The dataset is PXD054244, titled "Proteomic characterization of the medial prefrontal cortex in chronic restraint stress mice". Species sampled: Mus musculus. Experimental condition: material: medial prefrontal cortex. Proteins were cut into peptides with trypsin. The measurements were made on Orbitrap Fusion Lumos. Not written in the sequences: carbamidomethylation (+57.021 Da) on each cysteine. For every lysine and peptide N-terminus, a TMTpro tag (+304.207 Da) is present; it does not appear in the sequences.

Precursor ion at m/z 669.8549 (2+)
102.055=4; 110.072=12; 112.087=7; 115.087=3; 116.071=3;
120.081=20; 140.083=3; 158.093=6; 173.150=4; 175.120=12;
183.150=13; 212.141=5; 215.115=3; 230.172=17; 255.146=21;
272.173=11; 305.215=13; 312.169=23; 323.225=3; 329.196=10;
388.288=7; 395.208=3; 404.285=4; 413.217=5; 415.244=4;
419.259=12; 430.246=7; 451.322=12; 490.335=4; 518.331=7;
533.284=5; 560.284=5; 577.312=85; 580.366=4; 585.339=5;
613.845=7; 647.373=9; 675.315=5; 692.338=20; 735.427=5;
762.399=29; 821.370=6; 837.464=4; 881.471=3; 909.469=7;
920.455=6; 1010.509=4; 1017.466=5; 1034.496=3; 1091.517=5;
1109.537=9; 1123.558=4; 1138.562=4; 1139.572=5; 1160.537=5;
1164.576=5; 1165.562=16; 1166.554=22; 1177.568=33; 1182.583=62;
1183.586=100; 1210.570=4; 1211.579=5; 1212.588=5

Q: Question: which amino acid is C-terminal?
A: R, that is, arginine.

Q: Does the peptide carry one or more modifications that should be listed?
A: No modifications to list.

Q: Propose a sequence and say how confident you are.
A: NVEDFTGPR [0.99]

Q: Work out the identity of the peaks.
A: 175.12 y1+ | 272.17 y2+ | 329.20 y3+ | 430.25 y4+ | 577.31 y5+ | 692.34 y6+ | 920.46 y8+ | 419.26 b1+ | 518.33 b2+ | 647.37 b3+ | 762.40 b4+ | 909.47 b5+ | 1010.51 b6+ | 158.09 y1-NH3+ | 255.15 y2-NH3+ | 312.17 y3-NH3+ | 413.22 y4-NH3+ | 560.28 y5-NH3+ | 675.32 y6-NH3+ | 490.34 a2+ | 881.47 a5+ | 102.06 E immonium | 112.09 R-NH3 immonium | 120.08 F immonium | 305.22 cleaved tag